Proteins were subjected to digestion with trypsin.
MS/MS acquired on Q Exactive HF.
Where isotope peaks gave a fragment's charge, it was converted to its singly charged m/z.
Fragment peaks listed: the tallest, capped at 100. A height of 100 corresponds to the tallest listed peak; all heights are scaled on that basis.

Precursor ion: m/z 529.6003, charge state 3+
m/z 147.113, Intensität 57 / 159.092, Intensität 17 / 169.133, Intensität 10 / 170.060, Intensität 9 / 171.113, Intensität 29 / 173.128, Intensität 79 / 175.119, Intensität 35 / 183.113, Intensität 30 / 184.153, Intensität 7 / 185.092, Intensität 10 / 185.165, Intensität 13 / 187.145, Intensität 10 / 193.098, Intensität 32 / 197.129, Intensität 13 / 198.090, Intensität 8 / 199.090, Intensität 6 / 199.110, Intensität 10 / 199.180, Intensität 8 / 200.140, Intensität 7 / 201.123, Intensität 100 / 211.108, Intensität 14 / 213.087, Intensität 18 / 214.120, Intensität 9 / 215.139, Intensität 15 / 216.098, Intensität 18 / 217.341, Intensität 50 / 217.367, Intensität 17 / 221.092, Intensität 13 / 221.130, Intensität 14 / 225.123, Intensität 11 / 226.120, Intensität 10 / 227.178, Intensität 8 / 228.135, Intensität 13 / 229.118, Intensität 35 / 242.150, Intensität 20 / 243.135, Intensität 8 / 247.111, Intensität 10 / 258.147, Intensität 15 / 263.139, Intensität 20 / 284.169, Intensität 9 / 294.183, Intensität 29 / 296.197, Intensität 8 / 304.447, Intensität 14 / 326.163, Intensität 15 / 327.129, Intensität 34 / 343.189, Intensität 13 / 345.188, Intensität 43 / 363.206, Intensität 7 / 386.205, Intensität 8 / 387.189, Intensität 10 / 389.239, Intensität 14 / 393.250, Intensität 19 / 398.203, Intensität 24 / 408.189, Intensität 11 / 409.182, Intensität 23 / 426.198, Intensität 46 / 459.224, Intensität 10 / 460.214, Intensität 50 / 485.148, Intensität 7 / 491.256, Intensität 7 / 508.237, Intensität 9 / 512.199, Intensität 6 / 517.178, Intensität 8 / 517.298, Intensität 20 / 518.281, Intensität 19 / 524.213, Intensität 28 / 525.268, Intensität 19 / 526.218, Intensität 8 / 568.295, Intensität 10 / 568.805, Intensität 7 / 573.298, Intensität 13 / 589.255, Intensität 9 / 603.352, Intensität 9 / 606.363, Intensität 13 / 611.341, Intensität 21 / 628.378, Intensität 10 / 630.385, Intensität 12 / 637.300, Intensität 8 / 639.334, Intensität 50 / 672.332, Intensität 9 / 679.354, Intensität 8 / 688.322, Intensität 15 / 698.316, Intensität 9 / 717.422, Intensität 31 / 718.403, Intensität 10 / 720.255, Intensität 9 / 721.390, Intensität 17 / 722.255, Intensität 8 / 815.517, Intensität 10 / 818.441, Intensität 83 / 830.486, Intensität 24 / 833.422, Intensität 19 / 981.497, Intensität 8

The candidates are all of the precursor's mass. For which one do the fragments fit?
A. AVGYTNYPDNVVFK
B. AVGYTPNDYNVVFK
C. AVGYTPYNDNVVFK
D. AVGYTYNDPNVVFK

Which one? A, AVGYTNYPDNVVFK. The counts of b and y ions that match are 11 for A, 7 for B, 8 for C and 8 for D.

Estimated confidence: high, 99%
Matched peaks:
ion	m/z
y1	147.113
b2	171.113
y3^2	197.129
a3	200.140
b3	228.135
y2	294.183
y3	393.250
y8^2	491.256
y5	606.363
y6	721.390
y7	818.441
y8	981.497